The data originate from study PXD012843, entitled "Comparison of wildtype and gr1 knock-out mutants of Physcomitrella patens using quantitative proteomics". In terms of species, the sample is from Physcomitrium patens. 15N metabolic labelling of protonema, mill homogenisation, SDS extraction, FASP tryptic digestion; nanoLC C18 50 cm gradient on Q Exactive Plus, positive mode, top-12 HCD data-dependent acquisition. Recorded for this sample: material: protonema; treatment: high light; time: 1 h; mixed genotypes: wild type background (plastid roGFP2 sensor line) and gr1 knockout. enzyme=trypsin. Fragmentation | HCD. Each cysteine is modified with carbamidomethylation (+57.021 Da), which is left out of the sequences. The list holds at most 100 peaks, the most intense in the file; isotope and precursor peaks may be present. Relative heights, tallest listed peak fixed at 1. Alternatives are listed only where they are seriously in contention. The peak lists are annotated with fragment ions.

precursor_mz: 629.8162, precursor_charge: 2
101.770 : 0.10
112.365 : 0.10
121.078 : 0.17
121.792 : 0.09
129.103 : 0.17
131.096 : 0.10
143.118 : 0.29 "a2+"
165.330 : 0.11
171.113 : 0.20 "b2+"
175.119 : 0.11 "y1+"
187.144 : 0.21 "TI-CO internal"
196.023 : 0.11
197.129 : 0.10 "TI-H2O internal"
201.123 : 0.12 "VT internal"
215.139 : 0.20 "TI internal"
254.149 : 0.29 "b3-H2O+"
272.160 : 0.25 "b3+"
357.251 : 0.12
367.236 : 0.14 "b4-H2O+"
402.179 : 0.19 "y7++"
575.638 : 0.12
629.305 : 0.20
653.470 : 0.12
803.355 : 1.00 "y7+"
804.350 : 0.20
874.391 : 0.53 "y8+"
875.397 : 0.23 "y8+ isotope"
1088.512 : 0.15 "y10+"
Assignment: AVTIAPADESER (fairly confident, 90%)
Elemental formula: C52H87N15O21 | Calculated monoisotopic mass: 1257.6201 Da | Mass error: -1.8 ppm | Explained intensity: 70% | From protein: RRM domain-containing protein (LOC112295177, A9RML4) | Organism: Physcomitrium patens | Precursor neutral mass: 1257.618 Da | Order not shown by the fragments: A1-V2, P6-E11